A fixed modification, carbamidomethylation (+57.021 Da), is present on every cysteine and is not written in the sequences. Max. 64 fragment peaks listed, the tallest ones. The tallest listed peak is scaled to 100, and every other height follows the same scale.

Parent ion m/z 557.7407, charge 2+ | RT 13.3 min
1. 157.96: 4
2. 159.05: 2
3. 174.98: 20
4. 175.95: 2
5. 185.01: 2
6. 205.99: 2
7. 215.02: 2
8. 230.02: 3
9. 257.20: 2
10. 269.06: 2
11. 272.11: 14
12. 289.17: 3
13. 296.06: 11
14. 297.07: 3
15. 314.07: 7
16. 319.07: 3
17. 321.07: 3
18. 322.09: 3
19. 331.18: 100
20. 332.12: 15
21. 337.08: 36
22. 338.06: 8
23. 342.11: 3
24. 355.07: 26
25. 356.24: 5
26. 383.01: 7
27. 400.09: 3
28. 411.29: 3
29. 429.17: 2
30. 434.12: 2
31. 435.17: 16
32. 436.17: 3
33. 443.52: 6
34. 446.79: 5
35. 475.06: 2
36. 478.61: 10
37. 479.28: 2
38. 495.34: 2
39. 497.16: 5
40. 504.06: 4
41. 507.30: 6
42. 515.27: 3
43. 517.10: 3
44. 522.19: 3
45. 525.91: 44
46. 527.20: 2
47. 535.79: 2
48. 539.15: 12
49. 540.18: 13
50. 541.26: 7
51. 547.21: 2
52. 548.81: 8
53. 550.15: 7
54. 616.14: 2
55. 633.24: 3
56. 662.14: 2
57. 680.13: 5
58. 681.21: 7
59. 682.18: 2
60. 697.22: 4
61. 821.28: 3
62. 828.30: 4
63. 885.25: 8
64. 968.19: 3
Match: TGAGM(ox)MDCKK, likely; TGAGMM(ox)DCKK, long shot
The fragments leave the site open.
Source protein: Elongation factor Ts (tsf, P0A6P3)
Residues: 16-25
Precursor neutral mass: 1113.467 Da
Identified fragments for the leading candidate: y3+ at 435.17, y4+ at 550.15, y5+ at 681.21, y6+ at 828.30, y7+ at 885.25, y8++ at 478.61, b3+ at 230.02, b5+ at 434.12, b7+ at 680.13, b9+ at 968.19, y2-H2O+ at 257.20, b4-H2O+ at 269.06, b6-H2O+ at 547.21, b7-H2O+ at 662.14, y3+ iso1 at 436.17, y5+ iso1 at 682.18

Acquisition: The biological source of the sample is Escherichia coli. The sample: material: cells. The protease used was trypsin. The instrument was LTQ Orbitrap Elite, and the fragmentation method was CID. MS2 resolution: low (0.5 m/z tolerance).